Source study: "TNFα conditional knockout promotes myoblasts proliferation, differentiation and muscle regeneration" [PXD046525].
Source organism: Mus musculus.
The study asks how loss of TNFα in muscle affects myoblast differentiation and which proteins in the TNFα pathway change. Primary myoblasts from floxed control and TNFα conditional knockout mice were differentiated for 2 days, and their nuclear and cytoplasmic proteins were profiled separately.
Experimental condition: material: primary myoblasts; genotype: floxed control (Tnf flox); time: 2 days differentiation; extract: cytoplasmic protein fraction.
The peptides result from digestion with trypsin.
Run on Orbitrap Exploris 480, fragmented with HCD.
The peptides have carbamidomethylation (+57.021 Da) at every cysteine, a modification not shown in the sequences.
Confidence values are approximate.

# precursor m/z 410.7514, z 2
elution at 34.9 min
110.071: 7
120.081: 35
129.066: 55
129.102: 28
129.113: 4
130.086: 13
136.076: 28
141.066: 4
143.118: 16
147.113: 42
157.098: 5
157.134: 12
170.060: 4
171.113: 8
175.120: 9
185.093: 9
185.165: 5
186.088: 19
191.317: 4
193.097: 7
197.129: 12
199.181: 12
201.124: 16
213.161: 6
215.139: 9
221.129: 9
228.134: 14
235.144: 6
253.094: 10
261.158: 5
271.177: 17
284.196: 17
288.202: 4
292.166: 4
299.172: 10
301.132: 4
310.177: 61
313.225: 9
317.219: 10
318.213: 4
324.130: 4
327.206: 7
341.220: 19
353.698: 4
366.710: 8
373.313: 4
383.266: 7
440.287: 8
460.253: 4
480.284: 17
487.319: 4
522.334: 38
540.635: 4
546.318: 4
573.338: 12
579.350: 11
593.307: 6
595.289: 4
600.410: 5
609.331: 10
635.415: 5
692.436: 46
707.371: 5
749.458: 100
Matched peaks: y(1) +K at 147.11, y(2) +Y at 310.18, y(4) +LV at 522.33, y(5) +L at 635.42, y(5)++ at 318.21, y(6) +G at 692.44, y(7) +G at 749.46, b(2) +AG at 129.07, b(3) +G at 186.09, b(4) +L at 299.17, y(1)-H2O at 129.10, y(1)-NH3 at 130.09, y(2)-H2O at 292.17, a(4) at 271.18, int. GL-CO at 143.12, int. GL at 171.11, int. LV-CO at 185.17, int. LV at 213.16, int. GGL at 228.13, int. GLL at 284.20, int. GGLL at 341.22, int. GLLV at 383.27, immonium Y at 136.08
Leading candidate: AGGLLVYK
Chance of being right: 0.99
Mods: none
Formula: C39H65N9O10
Calculated monoisotopic mass: 819.4854 Da
Precursor mass error: +3.4 ppm
Bond coverage: 6 of 7
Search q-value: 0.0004
Protein: Alpha-N-acetylglucosaminidase (Naglu, O88325)
Residues: 592-599
Residues the ladder does not order: L5-V6